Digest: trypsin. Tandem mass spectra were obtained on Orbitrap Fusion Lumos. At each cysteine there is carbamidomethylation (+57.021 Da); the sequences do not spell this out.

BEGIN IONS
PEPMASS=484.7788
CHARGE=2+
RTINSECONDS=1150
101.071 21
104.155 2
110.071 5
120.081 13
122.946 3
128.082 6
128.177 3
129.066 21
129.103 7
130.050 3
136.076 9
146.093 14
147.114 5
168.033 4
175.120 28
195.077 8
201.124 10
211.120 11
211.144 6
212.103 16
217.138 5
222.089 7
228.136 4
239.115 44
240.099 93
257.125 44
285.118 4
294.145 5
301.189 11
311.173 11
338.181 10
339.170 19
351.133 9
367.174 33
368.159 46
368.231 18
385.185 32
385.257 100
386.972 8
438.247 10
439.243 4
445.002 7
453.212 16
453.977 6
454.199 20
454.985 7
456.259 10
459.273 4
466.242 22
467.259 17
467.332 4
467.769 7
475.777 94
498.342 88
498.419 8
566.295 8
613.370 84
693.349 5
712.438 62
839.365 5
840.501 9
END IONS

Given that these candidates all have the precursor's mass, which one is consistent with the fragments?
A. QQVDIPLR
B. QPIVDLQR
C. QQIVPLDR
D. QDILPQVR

Choice A, QQVDIPLR. Count of matched b and y ions: 7 for A, 2 for B, 4 for C and 2 for D.

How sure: high
Explained peaks:
  101.071 a1
  175.120 y1
  211.144 int. IP
  228.136 int. QV
  239.115 b2-18
  240.099 b2-17
  257.125 b2
  338.181 b3-18
  339.170 b3-17
  368.231 y3-17
  385.257 y3
  453.212 b4-18
  454.199 b4-17
  475.777 prec-18^2+
  498.342 y4
  566.295 b5-18
  613.370 y5
  712.438 y6
  840.501 y7